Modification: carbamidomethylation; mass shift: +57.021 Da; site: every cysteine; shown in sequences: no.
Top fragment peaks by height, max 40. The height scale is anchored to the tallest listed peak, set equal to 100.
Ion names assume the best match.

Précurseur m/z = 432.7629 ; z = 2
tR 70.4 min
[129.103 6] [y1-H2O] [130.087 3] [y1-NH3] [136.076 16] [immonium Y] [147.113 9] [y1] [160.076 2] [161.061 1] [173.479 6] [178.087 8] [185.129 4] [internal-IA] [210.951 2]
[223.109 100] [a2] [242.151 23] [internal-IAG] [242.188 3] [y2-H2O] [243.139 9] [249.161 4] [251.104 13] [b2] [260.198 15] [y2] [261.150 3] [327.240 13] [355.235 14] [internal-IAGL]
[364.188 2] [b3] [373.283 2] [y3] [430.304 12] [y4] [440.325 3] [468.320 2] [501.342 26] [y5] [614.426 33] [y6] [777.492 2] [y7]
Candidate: SYIAGLLK
P(correct): 0.99
Formula: C41H69N9O11 | Precursor mass error: -0.5 ppm | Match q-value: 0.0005 | Protein match: Glutamine synthetase, type I (glnA, Q725N2) | Position in protein: 273-280 | Organism: Nitratidesulfovibrio vulgaris | Order taken from the database: none

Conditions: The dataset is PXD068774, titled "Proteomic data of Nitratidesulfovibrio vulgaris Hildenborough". Sample from Nitratidesulfovibrio vulgaris str. Hildenborough. Experimental condition: strain: Hildenborough DSM 644; material: whole cell pellet; treatment: no sulfamethoxazole; dose: 0 µM; medium: hydrogen, acetate, sulfate; time: day 31, late stationary phase; extract: tryptic digest of crude extract. The peptides result from digestion with trypsin. Spectra were acquired by HCD fragmentation; the instrument was Orbitrap Fusion.